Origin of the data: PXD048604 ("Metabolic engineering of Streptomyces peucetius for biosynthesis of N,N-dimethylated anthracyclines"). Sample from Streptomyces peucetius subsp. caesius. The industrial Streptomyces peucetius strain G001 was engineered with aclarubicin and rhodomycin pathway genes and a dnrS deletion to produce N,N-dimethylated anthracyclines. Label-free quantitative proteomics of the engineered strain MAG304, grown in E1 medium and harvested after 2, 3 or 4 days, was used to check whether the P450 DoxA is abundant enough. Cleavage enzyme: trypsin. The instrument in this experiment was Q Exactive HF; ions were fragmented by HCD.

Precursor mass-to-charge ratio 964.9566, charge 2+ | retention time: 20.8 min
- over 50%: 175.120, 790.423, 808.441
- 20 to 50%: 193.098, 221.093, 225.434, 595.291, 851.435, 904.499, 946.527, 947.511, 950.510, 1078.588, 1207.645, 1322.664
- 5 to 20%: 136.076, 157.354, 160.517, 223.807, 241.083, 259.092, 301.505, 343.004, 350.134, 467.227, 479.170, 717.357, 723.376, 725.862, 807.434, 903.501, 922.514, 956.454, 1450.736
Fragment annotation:
175.120: y1 +R
467.227: y3 +YE
595.291: y4 +Q
723.376: y5 +K
851.435: y6 +Q
950.510: y7 +V
1078.588: y8 +K
1207.645: y9 +E
1322.664: y10 +D
1450.736: y11 +Q
725.862: y11^2
221.093: b2 +GY
350.134: b3 +E
479.170: b4 +E
717.357: y11-NH3^2
193.098: a2
956.454: parent-NH3^2
241.083: internal EE-H2O
259.092: internal EE
136.076: imm. Y
Plausible peptides:
* GYEEQDEKVQKQYER, 0.99
Elemental formula: C82H125N23O31; Monoisotopic mass: 1927.8912 Da; Precursor error: +3.9 ppm; Explained intensity: 54%; Cleavages seen: 12 of 14; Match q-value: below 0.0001; Species: Streptomyces peucetius; Measured neutral mass: 1927.899 Da; Order taken from the database: G1-Y2, Y13-E14